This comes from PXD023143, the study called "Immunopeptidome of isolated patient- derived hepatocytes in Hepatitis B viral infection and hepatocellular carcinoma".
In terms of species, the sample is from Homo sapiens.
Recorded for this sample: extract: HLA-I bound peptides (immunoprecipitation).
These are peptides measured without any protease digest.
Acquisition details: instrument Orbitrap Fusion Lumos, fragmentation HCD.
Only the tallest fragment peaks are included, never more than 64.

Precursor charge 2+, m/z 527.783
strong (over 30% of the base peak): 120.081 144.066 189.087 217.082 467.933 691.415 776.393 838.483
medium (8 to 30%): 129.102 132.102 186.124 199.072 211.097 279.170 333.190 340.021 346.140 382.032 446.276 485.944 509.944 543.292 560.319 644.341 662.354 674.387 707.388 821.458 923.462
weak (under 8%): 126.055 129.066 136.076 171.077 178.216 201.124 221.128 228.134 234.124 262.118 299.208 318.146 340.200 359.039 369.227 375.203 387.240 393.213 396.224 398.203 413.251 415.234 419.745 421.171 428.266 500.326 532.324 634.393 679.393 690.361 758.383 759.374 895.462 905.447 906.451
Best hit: DTFGKINFL, 0.99
Mods: none | Calculated monoisotopic mass: 1053.5495 Da | Backbone bonds with an ion: 6 of 8 | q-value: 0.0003 | Protein: Peroxisomal trans-2-enoyl-CoA reductase (PECR, Q9BY49) | Location: 96-104
Fragment ions:
m/z 120.081: Imm-F
m/z 189.087: a2
m/z 838.483: y7
m/z 691.415: y6
m/z 217.082: b2
m/z 776.393: b7
m/z 132.102: y1
m/z 279.170: y2
m/z 446.276: FGKI internal
m/z 821.458: y7-17
m/z 674.387: y6-17
m/z 333.190: FGK internal
m/z 346.140: b3-18
m/z 662.354: b6
m/z 199.072: b2-18
m/z 186.124: GK internal
m/z 644.341: b6-18
m/z 923.462: b8
m/z 262.118: NF internal
m/z 759.374: b7-17
m/z 375.203: y3-18
m/z 634.393: y5
m/z 234.124: NF-28 internal
m/z 393.213: y3
m/z 228.134: IN internal
m/z 413.251: GKIN internal
m/z 758.383: b7-18
m/z 421.171: b4
m/z 906.451: b8-18 isotope
m/z 905.447: b8-18
m/z 419.745: y7^2+
m/z 299.208: GKI internal
m/z 895.462: a8